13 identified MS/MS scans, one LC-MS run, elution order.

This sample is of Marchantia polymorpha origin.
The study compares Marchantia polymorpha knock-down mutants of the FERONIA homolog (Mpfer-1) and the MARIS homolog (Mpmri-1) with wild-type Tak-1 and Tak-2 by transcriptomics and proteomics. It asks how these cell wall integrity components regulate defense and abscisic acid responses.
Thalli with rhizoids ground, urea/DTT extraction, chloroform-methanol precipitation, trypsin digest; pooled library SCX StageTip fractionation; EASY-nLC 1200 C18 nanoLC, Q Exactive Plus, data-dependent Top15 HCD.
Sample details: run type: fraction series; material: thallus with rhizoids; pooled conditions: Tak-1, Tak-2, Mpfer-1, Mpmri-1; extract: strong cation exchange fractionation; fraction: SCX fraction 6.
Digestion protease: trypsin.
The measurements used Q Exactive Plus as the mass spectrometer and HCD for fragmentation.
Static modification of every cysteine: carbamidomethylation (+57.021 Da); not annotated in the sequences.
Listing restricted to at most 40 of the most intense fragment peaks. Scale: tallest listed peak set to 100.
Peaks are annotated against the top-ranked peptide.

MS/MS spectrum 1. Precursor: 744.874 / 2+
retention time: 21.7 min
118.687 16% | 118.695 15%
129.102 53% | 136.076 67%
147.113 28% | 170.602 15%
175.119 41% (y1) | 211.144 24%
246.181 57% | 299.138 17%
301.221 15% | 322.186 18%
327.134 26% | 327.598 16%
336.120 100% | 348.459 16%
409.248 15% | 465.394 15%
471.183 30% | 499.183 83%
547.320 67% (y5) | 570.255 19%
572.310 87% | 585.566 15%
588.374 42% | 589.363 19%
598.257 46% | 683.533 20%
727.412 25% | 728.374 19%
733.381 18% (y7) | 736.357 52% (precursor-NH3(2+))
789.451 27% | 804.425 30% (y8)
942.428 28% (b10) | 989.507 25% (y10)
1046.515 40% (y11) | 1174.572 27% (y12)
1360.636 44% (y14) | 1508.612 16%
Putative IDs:
#1 KGEQGGQAADTLASR (99%)
Neutral mass: 1487.733 Da

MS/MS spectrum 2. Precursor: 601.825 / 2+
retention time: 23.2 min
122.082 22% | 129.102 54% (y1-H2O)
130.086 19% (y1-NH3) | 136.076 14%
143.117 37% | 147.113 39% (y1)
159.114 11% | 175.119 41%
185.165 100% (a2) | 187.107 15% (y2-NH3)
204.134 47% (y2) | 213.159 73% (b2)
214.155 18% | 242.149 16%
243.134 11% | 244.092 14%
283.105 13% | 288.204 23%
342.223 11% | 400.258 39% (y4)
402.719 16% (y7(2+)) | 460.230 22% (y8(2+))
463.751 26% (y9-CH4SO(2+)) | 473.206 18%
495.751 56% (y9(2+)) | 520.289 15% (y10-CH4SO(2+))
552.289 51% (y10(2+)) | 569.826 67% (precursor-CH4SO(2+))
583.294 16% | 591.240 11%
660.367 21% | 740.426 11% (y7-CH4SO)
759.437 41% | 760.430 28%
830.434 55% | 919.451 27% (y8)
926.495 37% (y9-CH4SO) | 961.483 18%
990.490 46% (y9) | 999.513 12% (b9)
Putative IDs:
#1 VLADM(+15.99)KEPVGK (99%)
Neutral mass: 1201.635 Da

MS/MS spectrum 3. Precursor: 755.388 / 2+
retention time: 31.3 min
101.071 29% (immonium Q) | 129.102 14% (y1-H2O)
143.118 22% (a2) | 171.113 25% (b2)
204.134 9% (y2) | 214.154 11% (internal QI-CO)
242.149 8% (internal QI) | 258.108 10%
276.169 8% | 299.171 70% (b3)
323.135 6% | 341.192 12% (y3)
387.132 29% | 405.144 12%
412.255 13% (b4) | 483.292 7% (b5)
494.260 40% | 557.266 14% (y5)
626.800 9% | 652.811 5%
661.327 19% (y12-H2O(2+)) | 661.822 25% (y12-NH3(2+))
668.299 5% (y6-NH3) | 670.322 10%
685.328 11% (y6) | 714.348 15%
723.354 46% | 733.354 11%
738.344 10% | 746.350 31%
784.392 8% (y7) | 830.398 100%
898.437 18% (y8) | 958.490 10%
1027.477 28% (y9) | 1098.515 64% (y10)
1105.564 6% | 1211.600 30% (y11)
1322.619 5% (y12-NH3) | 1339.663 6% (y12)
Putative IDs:
#1 AVQIAENVQSEHGK (99%)
Neutral mass: 1508.761 Da
Probably mixed in: EQM(+15.99)FKPPEGTSSR [z=2] - b2 258.108, b3 405.144, y8 830.398, y9 958.490, y10 1105.564

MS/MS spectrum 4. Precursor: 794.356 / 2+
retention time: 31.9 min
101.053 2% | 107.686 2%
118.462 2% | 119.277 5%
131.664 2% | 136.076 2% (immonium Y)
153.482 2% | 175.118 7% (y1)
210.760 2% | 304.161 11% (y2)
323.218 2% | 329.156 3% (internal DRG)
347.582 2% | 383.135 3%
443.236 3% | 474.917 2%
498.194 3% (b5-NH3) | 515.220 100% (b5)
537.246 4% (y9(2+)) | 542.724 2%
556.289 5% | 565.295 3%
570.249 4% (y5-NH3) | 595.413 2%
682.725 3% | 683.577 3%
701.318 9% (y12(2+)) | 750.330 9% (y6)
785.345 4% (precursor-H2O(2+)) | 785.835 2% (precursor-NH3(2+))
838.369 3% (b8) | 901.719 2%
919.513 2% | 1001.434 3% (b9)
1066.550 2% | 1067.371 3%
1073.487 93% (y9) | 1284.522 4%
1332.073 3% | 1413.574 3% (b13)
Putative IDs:
#1 ADRGDPPEYPGEER (90%)
Neutral mass: 1586.697 Da

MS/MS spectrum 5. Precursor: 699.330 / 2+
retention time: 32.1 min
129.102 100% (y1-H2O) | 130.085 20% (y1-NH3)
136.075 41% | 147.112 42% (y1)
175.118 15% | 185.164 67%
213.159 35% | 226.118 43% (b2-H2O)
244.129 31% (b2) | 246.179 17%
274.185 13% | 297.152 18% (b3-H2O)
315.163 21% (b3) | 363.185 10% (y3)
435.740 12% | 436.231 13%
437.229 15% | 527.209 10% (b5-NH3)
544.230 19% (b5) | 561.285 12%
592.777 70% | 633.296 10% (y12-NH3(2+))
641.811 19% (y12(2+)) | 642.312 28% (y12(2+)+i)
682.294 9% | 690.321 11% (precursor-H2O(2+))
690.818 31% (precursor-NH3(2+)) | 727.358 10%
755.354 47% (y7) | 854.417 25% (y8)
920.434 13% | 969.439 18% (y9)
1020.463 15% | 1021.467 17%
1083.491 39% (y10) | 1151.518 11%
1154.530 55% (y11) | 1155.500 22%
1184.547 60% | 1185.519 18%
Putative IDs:
#1 DKANDVGSFTSEK (99%)
Neutral mass: 1396.645 Da

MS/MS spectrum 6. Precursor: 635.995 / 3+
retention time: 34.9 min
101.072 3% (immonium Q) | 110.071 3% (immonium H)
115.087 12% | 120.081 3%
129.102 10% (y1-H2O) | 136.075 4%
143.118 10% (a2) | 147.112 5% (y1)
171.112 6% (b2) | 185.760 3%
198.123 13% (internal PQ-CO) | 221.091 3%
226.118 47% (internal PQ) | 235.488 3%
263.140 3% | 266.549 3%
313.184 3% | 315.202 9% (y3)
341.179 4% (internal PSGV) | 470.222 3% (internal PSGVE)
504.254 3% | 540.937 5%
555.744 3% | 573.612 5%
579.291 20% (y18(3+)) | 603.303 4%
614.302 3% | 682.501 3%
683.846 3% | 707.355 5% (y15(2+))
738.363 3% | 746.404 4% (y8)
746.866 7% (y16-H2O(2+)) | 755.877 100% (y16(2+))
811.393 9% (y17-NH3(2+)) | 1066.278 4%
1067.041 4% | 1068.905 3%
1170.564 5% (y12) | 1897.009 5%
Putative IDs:
#1 VAPQPSGVEASHSVGSTPAK (90%)
Neutral mass: 1904.963 Da

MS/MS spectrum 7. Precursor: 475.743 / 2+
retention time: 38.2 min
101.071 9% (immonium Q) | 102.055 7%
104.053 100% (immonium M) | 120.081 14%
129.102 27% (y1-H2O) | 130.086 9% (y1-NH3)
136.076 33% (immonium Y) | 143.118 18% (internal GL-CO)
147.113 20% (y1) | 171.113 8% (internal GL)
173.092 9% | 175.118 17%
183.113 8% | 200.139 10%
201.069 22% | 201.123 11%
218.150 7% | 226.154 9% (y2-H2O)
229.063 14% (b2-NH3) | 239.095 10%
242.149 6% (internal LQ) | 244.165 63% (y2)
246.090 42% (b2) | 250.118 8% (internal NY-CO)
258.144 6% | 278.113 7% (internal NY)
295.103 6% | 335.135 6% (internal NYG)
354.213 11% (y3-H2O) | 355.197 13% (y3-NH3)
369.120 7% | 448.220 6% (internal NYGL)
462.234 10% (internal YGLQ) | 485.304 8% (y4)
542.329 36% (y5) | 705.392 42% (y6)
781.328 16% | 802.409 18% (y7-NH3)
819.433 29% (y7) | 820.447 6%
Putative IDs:
#1 MNYGLQPK (99%)
Neutral mass: 949.471 Da

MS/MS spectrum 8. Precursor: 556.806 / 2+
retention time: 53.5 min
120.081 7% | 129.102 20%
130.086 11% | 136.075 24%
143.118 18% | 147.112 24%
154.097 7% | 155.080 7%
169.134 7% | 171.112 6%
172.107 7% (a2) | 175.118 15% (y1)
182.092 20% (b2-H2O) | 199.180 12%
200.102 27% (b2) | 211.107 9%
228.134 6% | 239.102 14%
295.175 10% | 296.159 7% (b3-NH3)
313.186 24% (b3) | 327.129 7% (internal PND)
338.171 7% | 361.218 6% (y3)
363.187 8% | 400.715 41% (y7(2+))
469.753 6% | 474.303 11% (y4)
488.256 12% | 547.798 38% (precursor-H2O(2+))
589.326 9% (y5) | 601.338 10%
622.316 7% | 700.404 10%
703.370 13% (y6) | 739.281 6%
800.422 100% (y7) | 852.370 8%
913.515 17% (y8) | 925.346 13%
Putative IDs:
#1 QALPNDLVSR (99%)
Neutral mass: 1111.597 Da

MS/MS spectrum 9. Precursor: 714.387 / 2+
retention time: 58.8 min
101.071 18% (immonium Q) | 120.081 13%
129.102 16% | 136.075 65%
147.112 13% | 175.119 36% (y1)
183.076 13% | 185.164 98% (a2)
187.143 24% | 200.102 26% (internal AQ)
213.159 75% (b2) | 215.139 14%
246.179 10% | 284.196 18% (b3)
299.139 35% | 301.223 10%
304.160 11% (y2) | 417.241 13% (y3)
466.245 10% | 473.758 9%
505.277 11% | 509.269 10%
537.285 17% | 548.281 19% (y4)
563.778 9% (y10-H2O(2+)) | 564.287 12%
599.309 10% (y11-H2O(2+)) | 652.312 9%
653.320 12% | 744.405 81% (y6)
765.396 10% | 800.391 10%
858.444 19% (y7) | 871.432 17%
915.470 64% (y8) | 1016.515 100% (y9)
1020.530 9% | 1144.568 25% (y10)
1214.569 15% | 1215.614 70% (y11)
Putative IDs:
#1 VIAQTGNPVMIER (99%)
Neutral mass: 1426.759 Da

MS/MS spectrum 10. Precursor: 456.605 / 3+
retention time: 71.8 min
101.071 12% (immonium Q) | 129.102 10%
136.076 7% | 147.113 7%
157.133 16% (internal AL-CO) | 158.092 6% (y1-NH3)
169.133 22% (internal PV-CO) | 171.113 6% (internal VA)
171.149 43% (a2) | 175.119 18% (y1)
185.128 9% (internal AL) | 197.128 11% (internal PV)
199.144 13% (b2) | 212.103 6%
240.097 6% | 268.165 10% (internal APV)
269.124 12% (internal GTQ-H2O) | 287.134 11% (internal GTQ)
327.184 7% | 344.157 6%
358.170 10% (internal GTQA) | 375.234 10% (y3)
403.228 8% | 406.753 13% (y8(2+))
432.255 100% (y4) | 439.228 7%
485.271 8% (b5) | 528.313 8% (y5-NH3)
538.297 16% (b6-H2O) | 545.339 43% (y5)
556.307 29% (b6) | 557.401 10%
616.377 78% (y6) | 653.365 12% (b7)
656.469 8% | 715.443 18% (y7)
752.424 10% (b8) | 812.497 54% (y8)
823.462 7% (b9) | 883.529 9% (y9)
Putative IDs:
#1 VVGTQAPVALGSLR (99%)
Neutral mass: 1366.793 Da

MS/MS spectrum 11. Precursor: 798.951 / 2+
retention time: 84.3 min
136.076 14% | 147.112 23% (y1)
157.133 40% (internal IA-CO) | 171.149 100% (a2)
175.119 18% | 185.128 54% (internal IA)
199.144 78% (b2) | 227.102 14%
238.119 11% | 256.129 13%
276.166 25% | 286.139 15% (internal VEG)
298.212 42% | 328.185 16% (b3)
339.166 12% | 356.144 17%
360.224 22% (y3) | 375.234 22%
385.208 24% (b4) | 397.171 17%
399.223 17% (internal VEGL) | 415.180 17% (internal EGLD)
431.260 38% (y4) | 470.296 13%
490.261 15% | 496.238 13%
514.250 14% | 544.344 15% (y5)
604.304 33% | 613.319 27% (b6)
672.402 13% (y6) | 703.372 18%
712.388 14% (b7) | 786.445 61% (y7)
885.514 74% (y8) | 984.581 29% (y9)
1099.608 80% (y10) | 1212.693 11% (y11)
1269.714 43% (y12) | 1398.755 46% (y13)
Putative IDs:
#1 VVEGLDVVNQIANVK (99%)
Neutral mass: 1595.887 Da

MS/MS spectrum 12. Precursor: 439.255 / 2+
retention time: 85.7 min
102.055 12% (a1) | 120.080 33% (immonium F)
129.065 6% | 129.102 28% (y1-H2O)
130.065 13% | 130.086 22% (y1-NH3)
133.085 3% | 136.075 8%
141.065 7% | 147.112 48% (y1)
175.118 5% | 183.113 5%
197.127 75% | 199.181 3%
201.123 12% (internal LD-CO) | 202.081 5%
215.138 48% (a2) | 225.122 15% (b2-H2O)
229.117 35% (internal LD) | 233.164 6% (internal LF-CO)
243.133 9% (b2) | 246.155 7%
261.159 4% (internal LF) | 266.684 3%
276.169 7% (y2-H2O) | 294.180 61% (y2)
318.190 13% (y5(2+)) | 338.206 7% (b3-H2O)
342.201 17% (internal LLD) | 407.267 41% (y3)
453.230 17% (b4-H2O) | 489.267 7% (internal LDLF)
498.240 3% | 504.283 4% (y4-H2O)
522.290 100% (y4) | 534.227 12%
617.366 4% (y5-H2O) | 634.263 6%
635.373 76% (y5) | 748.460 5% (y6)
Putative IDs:
#1 ELLDLFK (99%)
Neutral mass: 876.495 Da

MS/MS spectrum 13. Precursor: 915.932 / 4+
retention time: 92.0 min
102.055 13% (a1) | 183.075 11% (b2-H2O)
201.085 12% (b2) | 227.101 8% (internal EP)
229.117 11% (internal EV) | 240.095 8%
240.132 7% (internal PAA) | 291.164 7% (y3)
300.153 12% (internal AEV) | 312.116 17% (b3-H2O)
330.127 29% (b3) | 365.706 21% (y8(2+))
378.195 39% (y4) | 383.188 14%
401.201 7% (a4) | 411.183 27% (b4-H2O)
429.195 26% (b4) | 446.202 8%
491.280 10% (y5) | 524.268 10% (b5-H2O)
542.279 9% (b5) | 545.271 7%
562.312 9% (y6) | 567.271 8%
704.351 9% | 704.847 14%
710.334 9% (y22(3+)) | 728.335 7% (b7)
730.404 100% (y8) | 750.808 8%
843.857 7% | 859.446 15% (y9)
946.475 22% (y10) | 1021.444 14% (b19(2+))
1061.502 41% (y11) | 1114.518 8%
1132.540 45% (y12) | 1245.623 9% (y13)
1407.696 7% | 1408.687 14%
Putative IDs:
#1 EAEVIDAVEDNFVTHADEGVSSTLADSEPAAISSGK (99%)
Neutral mass: 3659.699 Da